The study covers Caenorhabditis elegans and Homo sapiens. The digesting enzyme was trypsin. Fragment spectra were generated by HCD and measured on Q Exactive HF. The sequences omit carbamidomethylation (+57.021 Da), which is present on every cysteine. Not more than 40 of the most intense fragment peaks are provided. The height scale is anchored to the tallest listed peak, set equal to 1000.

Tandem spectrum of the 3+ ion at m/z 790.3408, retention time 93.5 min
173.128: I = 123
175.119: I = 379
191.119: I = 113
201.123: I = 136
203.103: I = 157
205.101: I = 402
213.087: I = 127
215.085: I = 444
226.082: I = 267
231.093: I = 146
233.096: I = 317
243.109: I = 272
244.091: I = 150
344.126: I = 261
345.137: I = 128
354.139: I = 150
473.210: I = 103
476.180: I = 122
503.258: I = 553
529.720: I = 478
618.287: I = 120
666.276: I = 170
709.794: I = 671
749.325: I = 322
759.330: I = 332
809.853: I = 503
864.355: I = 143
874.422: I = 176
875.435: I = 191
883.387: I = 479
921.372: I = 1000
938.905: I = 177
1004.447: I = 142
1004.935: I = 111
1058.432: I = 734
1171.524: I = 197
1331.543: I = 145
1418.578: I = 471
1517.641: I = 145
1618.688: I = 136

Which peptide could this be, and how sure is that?
MTENQFTVSCLHGDMDQAER (very strong, 99%)

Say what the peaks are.
921.372 y8, 1058.432 y9, 709.794 y12 2+, 503.258 y4, 809.853 y14 2+, 883.387 y15 2+, 529.720 y9 2+, 1418.578 y12, 215.085 b2-H2O, 205.101 a2, 175.119 y1, 759.330 y13 2+, 749.325 y6, 233.096 b2, 243.109 int. NQ, 226.082 int. EN-H2O, 344.126 b3-H2O, 1171.524 y10, 938.905 y16-NH3 2+, 666.276 y11 2+, 244.091 int. EN, 1331.543 y11, 1517.641 y13, 864.355 y7, 1004.447 y17 2+, 201.123 int. TV, 1618.688 y14, 173.128 int. TV-CO, 476.180 b4, 618.287 y5

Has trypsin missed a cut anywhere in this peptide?
None were missed.

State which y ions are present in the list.
y1, y4, y5, y6, y7, y8, y9, y10, y11, y12, y13, y14, y15 and y17.

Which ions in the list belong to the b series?
b2 and b4.